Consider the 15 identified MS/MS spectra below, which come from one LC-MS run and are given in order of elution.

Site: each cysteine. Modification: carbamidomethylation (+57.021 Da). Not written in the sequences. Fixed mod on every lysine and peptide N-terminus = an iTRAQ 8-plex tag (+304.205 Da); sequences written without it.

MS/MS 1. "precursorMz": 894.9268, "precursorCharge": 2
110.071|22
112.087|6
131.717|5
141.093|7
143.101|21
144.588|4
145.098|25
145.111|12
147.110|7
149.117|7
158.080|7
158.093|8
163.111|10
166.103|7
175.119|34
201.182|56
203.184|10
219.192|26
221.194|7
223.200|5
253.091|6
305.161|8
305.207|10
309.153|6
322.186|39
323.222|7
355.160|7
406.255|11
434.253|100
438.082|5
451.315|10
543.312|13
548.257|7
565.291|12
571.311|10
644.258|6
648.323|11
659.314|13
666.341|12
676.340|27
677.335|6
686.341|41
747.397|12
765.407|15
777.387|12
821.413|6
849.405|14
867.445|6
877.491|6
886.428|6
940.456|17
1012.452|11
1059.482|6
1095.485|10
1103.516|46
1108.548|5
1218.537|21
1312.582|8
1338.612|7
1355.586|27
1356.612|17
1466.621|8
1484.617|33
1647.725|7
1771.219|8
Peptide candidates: {"EHDYYTPAGEFR": "confident"}
Assignments:
mz,ion
110.071,imm(H)
112.087,imm(R-17)
158.093,y1-17
175.119,y1
253.091,internal HD
305.161,y2-17
322.186,y2
355.160,internal PAGE
406.255,a1
434.253,b1
543.312,a2
548.257,b6-18^2
571.311,b2
659.314,y6-17
676.340,y6
686.341,b3
777.387,y7
849.405,b4
886.428,prec-17^2
940.456,y8
1012.452,b5
1095.485,b6-18
1103.516,y9
1218.537,y10
1338.612,b9
1355.586,y11

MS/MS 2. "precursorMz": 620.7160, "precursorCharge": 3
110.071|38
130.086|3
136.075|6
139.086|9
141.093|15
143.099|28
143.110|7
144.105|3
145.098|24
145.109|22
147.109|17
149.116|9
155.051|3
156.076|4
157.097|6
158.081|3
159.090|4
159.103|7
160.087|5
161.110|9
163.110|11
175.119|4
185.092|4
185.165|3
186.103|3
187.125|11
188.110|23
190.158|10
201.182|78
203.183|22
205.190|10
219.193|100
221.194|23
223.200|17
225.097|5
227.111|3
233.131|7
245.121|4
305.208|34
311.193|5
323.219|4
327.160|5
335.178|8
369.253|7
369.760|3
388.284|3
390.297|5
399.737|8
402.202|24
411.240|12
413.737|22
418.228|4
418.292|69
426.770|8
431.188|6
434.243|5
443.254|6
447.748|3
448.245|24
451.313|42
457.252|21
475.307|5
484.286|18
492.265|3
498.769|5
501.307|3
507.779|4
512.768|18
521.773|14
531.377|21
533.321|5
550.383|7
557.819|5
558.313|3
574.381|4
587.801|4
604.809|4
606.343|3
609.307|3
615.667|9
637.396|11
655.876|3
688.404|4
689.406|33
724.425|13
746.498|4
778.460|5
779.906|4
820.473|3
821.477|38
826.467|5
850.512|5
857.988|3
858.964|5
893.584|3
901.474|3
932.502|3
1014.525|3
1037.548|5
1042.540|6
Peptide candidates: {"KDDFPVVK": "probable"}
Assignments:
mz,ion
305.208,tag ion
369.253,b1^2
426.770,b2^2
451.313,y1
484.286,b3^2
550.383,y2
557.819,b4^2
606.343,b5^2
655.876,b6^2
746.498,y4
893.584,y5

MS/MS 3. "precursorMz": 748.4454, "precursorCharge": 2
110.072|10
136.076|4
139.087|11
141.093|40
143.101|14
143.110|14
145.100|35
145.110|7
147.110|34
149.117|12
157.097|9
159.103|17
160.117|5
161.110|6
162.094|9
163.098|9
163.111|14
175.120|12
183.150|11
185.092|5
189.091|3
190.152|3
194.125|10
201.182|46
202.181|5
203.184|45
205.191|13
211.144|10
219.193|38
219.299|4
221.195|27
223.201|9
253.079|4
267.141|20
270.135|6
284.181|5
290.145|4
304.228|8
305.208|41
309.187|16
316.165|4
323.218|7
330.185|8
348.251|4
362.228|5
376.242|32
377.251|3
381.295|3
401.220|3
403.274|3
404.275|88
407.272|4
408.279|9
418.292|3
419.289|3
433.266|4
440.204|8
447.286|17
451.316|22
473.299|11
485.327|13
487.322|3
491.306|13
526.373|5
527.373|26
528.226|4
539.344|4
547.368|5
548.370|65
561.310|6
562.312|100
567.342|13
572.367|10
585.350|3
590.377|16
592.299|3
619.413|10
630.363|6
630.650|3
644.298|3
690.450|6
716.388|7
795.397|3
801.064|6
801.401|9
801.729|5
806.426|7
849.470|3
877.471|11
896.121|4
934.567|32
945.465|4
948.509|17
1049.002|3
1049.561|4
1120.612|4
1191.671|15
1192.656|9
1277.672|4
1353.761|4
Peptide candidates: {"AADPFAAPK": "probable"}
Assignments:
mz,ion
316.165,internal PFA
348.251,a1
419.289,a2
447.286,b2
451.316,y1
548.370,y2
562.312,b3
619.413,y3
690.450,y4
806.426,b5
877.471,b6
934.567,y6
948.509,b7
1120.612,y8

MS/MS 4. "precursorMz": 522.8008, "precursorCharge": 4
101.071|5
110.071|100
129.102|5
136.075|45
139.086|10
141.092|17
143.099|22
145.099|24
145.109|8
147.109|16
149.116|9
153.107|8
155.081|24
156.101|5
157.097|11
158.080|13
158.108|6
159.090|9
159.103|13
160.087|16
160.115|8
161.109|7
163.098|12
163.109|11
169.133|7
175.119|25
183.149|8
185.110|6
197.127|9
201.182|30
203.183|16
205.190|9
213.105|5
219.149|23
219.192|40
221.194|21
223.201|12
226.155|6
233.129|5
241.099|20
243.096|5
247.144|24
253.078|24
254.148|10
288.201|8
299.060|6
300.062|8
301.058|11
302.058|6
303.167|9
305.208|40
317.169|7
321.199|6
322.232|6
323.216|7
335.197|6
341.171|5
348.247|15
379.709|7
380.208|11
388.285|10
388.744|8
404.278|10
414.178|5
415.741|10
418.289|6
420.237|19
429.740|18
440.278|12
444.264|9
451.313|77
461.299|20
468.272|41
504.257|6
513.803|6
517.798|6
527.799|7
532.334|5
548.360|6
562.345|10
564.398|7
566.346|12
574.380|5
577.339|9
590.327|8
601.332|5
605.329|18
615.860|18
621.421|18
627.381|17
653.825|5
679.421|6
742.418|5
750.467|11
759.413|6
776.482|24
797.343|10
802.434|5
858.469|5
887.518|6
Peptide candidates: {"YHPGVPVFHEGLK": "confident"}
Assignments:
mz,ion
110.071,imm(H)
136.075,imm(Y)
254.148,internal PGV
303.167,b2^2
305.208,tag ion
380.208,b4^2
429.740,b5^2
440.278,a1
444.264,y5^2
451.313,y1
468.272,b1
517.798,y6^2
527.799,b7^2
564.398,y2
577.339,a2
601.332,b8^2
605.329,b2
615.860,y8^2
621.421,y3
742.418,y11^2
750.467,y4
759.413,b4
802.434,y12-17^2
858.469,b5
887.518,y5

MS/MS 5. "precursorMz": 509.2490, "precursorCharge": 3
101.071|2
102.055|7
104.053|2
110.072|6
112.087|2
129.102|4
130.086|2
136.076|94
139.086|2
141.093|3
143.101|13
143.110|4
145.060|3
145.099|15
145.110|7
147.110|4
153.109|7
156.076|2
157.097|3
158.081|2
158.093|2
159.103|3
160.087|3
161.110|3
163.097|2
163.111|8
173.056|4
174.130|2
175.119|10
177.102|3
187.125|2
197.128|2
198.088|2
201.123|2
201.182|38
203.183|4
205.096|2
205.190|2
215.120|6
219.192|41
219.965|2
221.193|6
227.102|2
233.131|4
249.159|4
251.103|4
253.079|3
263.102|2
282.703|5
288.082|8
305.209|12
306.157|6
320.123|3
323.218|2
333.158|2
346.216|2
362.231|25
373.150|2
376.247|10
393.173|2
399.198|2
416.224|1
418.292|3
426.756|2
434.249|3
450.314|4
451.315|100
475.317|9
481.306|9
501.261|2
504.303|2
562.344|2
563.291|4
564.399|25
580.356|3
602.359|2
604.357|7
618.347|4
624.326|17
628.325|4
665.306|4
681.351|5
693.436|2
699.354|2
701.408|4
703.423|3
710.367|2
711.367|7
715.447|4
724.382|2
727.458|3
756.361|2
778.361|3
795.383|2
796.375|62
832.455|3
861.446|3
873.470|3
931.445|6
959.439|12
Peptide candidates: {"AAGNENPFDMR": "probable"}
Assignments:
mz,ion
102.055,imm(E)
104.053,imm(M)
112.087,imm(R-17)
158.093,y1-17
175.119,y1
305.209,tag ion
306.157,y2
333.158,y5^2
376.247,b1
504.303,b3
618.347,b4
665.306,y5
861.446,b6

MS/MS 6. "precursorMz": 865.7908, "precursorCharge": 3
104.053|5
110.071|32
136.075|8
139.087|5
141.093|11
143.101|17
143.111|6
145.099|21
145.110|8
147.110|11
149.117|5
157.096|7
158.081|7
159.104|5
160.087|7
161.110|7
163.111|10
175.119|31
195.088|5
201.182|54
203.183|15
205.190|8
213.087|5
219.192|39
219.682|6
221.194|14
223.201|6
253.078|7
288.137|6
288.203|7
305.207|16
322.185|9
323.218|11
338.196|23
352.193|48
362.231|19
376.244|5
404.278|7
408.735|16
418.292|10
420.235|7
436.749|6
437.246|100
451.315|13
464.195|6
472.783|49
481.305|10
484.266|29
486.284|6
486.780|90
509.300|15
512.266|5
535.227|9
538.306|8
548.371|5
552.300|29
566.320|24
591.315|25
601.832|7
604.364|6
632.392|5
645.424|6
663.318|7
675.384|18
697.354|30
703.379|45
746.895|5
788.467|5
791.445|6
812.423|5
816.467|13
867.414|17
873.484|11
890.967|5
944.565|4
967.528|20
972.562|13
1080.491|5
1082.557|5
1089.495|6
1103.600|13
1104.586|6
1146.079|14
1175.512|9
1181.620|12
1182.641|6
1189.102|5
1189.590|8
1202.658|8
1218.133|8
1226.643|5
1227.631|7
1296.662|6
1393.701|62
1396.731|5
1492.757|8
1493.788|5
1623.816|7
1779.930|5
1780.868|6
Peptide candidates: {"GFGHIGVMVPDVDKACER": "confident"}
Assignments:
mz,ion
104.053,imm(M)
110.071,imm(H)
157.096,internal GV
175.119,y1
195.088,internal GH
213.087,internal PD
288.137,internal GVM
352.193,b4^2
362.231,b1
408.735,b5^2
437.246,b6^2
464.195,y3
481.305,a2
484.266,y5^2
486.780,b7^2
509.300,b2
535.227,y4
552.300,b8^2
566.320,b3
591.315,y7^2
601.832,b9^2
675.384,a4
697.354,y9^2
703.379,b4
746.895,y10^2
788.467,a5
816.467,b5
873.484,b6
944.565,a7
967.528,y5
972.562,b7
1082.557,y6
1103.600,b8
1181.620,y7
1202.658,b9
1296.662,y8
1393.701,y9
1396.731,b11-18
1492.757,y10
1623.816,y11

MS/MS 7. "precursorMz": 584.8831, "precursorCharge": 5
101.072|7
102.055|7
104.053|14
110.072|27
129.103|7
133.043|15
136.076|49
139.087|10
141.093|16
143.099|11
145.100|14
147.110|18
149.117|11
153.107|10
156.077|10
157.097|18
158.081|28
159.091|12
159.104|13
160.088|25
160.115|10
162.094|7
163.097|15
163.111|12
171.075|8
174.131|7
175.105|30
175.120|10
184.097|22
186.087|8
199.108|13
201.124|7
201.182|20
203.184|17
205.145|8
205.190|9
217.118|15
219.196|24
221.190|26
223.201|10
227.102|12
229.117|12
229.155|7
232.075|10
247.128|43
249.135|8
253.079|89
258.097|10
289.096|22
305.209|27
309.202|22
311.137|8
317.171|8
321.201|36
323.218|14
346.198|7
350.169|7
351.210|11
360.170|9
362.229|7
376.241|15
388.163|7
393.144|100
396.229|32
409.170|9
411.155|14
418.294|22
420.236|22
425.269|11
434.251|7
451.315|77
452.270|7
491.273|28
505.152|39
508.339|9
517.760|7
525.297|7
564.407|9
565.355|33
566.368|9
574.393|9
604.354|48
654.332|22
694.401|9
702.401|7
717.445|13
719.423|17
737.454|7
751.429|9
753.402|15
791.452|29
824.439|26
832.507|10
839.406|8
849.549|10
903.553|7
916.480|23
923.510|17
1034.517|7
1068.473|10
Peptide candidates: {"DAYGQNDIDDSMICAGVPEGGK": "probable"}
Assignments:
mz,ion
101.072,imm(Q)
102.055,imm(E)
104.053,imm(M)
133.043,imm(C(cam))
136.076,imm(Y)
305.209,tag ion
396.229,y5^2
420.236,b1
451.315,y1
491.273,b2
508.339,y2
565.355,y3
654.332,b3
694.401,y4
791.452,y5
839.406,b5
1068.473,b7

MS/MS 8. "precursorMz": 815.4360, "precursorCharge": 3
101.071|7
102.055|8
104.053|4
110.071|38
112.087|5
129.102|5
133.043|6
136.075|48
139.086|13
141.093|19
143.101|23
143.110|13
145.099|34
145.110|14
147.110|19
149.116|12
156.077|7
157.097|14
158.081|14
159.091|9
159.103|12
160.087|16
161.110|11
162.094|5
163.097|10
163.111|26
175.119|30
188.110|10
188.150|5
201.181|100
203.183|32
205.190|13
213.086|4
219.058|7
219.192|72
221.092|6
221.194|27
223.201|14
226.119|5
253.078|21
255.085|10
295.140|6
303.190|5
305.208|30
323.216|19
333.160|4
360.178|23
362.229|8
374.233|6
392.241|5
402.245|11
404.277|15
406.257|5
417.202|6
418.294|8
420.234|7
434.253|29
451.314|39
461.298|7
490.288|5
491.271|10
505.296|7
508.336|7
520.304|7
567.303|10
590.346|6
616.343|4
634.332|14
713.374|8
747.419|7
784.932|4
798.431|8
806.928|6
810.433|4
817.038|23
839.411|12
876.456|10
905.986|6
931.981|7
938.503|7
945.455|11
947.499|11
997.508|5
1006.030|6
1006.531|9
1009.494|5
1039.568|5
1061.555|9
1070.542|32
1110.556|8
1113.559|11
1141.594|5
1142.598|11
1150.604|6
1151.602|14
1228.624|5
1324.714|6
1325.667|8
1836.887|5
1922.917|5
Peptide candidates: {"EAELEAIRPQYEEMK": "confident"}
Assignments:
mz,ion
101.071,imm(Q)
102.055,imm(E)
104.053,imm(M)
112.087,imm(R-17)
136.075,imm(Y)
406.257,a1
434.253,b1
451.314,y1
505.296,b2
634.332,b3
747.419,b4
784.932,y10^2
876.456,b5
905.986,y12^2
931.981,b13^2
947.499,b6
997.508,b14^2
1006.030,y14^2
1006.531,y14^2+i
1113.559,y6-18
1228.624,y7

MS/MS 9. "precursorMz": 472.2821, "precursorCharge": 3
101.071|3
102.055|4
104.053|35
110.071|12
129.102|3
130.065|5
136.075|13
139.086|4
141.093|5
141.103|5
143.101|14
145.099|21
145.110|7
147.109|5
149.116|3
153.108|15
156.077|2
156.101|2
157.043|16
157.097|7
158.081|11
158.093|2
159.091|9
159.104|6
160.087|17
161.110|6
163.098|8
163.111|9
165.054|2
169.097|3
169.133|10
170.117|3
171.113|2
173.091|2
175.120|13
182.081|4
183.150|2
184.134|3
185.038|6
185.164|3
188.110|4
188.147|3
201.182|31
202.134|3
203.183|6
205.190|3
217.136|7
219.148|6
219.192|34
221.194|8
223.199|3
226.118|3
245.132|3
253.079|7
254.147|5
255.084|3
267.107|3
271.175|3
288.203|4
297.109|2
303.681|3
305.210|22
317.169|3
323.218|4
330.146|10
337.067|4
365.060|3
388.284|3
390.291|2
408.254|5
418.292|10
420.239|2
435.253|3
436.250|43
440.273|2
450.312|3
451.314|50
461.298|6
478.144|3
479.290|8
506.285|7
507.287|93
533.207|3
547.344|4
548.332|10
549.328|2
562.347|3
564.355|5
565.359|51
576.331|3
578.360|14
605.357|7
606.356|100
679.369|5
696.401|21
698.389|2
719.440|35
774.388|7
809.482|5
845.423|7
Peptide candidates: {"MAVLMNK": "confident"}
Assignments:
mz,ion
104.053,imm(M)
171.113,internal AV
217.136,internal LM-28
245.132,internal LM
305.210,tag ion
408.254,a1
436.250,b1
451.314,y1
479.290,a2
507.287,b2
548.332,y2-17
565.359,y2
578.360,a3
606.356,b3
679.369,y3-17
696.401,y3
719.440,b4
809.482,y4

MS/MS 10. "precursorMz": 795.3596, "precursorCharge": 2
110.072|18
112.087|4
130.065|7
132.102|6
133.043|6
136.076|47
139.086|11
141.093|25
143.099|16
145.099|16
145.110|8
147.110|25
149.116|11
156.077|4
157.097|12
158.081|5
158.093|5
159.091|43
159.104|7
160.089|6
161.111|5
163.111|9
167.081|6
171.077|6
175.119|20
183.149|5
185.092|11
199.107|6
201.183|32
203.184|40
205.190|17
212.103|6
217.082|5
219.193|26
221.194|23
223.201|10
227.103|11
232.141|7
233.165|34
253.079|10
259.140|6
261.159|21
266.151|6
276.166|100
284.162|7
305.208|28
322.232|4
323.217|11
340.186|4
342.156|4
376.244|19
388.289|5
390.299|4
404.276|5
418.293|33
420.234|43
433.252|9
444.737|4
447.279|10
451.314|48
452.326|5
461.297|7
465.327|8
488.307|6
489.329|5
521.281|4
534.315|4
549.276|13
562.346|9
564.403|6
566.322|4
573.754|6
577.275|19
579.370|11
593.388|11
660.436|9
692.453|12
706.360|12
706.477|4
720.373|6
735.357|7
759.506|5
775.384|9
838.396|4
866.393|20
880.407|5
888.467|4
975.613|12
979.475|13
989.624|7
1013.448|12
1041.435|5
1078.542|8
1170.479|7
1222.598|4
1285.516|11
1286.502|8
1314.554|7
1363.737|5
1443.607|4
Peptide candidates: {"DEWYDWDTR": "confident"}
Assignments:
mz,ion
112.087,imm(R-17)
136.076,imm(Y)
158.093,y1-17
159.091,imm(W)
175.119,y1
259.140,y2-17
276.166,y2
420.234,b1
521.281,a2
549.276,b2
577.275,y4
735.357,b3
880.407,b4-18
1013.448,b5
1041.435,y7
1170.479,y8
1314.554,b7

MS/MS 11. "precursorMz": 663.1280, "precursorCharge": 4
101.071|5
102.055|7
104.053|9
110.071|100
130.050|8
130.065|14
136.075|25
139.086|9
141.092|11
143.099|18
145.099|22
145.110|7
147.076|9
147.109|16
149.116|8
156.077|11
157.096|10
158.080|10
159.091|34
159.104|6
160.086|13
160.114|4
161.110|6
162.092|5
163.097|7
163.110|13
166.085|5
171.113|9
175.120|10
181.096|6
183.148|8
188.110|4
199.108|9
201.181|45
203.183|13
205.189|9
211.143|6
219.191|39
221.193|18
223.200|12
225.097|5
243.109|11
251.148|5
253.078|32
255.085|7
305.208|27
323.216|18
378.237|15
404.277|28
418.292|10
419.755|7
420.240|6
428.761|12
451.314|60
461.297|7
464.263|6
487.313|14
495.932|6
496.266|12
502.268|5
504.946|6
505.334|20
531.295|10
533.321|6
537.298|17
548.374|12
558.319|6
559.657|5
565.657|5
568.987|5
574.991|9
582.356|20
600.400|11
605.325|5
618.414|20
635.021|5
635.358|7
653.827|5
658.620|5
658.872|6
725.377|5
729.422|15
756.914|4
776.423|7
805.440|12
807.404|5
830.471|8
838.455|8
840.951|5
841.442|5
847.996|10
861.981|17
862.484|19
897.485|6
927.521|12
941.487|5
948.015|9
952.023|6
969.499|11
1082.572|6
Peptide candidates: {"VTIHTLEEREPIPTFMK": "confident"}
Assignments:
mz,ion
102.055,imm(E)
104.053,imm(M)
110.071,imm(H)
378.237,b4^2
404.277,b1
419.755,b5-18^2
428.761,b5^2
451.314,y1
464.263,y5^2
487.313,b2-18
504.946,b10^3
537.298,b11^3
574.991,b12^3
582.356,y2
600.400,b3-18
618.414,b3
658.620,prec-18^4
658.872,prec-17^4
729.422,y3
756.914,b10^2
776.423,y10^2
805.440,b11^2
830.471,y4
840.951,y11^2
861.981,b12^2
862.484,b12^2+i
897.485,y12^2
927.521,y5
948.015,y13^2
952.023,b14-18^2

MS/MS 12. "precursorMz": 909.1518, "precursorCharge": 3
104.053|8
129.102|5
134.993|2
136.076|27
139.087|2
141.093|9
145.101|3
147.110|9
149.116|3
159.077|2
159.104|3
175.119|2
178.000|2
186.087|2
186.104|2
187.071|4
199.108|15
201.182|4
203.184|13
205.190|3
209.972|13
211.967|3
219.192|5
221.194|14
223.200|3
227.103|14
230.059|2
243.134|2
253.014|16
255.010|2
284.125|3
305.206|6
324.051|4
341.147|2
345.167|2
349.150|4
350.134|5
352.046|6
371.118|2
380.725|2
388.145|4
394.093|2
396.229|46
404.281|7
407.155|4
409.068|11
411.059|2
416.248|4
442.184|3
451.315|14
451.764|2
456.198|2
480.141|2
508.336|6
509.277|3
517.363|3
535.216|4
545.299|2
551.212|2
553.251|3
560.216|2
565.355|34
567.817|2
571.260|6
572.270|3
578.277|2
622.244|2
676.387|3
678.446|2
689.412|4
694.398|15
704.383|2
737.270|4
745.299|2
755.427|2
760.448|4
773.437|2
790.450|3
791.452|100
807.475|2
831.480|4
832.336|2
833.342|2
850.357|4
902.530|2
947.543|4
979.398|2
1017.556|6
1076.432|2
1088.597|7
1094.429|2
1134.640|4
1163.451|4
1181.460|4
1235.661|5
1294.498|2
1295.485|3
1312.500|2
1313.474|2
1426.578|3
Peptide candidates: {"VIGDAAADAFIENPTEENLK": "probable"}
Assignments:
mz,ion
404.281,b1
451.315,y1
517.363,b2
567.817,y7^2
678.446,y3
689.412,b4
760.448,b5
790.450,y4-17
807.475,y4
831.480,b6
902.530,b7
1017.556,b8
1088.597,b9
1134.640,y7
1235.661,b10

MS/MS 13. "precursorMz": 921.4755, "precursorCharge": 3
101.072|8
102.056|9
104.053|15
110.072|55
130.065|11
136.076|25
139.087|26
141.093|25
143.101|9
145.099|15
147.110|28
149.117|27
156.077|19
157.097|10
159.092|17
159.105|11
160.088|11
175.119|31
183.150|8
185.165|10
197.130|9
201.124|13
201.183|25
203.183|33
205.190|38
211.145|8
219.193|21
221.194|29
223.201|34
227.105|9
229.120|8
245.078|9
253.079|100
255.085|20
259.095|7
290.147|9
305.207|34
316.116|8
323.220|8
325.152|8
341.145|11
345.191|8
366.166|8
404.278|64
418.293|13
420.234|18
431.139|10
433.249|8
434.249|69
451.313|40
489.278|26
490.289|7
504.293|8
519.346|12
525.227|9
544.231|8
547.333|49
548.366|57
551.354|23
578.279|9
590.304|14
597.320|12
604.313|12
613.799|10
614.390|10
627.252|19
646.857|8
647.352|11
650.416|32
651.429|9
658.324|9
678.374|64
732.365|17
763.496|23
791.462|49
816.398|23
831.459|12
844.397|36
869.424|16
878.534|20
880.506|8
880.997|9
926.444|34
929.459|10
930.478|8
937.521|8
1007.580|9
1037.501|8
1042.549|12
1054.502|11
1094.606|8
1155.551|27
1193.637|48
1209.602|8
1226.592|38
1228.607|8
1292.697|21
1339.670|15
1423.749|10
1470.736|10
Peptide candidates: {"VFVLDEADVMIATQGHQDQSVR": "confident"}
Assignments:
mz,ion
101.072,imm(Q)
102.056,imm(E)
104.053,imm(M)
110.072,imm(H)
175.119,y1
316.116,internal DEA
404.278,b1
431.139,internal DEAD
489.278,y4
551.354,b2
578.279,y10^2
604.313,y5
613.799,y11^2
650.416,b3
732.365,y6
763.496,b4
869.424,y7
878.534,b5
926.444,y8
1007.580,b6
1054.502,y9
1155.551,y10
1193.637,b8
1226.592,y11
1292.697,b9
1339.670,y12
1423.749,b10

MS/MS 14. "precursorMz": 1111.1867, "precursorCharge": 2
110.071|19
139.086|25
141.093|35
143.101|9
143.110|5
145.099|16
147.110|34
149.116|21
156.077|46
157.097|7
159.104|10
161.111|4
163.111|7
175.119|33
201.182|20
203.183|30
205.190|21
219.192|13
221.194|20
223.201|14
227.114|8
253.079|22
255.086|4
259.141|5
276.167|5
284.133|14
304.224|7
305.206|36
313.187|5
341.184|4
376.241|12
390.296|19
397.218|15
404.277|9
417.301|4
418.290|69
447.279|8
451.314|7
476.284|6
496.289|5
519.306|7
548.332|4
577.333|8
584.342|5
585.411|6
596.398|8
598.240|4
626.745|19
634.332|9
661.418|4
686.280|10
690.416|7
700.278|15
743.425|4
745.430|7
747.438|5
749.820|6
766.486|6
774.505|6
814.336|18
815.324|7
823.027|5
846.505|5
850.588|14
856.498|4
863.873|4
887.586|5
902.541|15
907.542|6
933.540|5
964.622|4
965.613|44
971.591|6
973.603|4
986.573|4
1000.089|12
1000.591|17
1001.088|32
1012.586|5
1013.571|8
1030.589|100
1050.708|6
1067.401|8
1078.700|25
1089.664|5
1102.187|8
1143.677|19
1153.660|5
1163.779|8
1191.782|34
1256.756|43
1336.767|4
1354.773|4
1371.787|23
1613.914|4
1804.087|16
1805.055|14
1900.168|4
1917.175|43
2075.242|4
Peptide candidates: {"IKDLIPSGVLTSLTR": "confident"}
Assignments:
mz,ion
175.119,y1
259.141,y2-17
276.167,y2
341.184,internal PSGV
390.296,a1
418.290,b1
476.284,y4
577.333,y5
661.418,internal KDL
690.416,y6
766.486,b9^2
774.505,internal KDLI
823.027,b10^2
846.505,y8
850.588,b2
902.541,y14^2
933.540,y9
964.622,b13-18^2
965.613,b3
973.603,b13^2
1012.586,y10-18
1013.571,y10-17
1030.589,y10
1050.708,a4
1078.700,b4
1102.187,prec-18^2
1143.677,y11
1191.782,b5
1256.756,y12
1354.773,y13-17
1371.787,y13
1804.087,y14

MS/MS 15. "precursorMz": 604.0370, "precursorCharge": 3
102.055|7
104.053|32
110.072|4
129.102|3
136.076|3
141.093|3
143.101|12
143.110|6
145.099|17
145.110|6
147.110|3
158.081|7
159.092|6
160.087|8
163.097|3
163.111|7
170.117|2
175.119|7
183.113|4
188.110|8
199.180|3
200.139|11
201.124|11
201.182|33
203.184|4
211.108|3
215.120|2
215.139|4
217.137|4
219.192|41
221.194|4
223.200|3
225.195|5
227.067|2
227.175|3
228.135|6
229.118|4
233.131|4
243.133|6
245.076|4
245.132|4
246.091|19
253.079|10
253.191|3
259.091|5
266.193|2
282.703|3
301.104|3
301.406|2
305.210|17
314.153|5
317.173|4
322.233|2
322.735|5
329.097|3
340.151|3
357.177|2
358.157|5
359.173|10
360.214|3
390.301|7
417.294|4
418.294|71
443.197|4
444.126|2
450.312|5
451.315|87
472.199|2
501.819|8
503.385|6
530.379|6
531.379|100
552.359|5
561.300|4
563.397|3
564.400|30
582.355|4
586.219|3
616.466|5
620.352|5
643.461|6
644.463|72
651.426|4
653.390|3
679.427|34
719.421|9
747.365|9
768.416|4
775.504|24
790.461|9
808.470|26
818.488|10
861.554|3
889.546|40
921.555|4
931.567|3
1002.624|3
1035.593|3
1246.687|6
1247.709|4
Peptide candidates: {"LIIMNLEDLK": "confident"}
Assignments:
mz,ion
102.055,imm(E)
104.053,imm(M)
199.180,internal II-28
200.139,internal NL-28
201.124,internal DL-28
215.139,internal LE-28
217.137,internal IM-28
227.067,internal ED-18
227.175,internal II
228.135,internal NL
229.118,internal DL
243.133,internal LE
245.076,internal ED
245.132,internal IM
246.091,internal MN
282.703,y2^2
305.210,tag ion
340.151,internal LED-18
357.177,internal NLE
358.157,internal LED
359.173,internal IMN
390.301,a1
418.294,b1
451.315,y1
472.199,internal NLED
503.385,a2
531.379,b2
564.400,y2
616.466,a3
644.463,b3
679.427,y3
775.504,b4
790.461,y4-18
808.470,y4
861.554,a5
889.546,b5
921.555,y5
1002.624,b6
1035.593,y6
1246.687,b8

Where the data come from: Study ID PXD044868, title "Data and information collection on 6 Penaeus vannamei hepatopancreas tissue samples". Sample origin: Penaeus vannamei. Recorded for this sample: material: hepatopancreas; treatment: white spot syndrome virus infection; time: 12 h post infection. Proteolysis was carried out with trypsin. Instrument for these spectra: Q Exactive HF.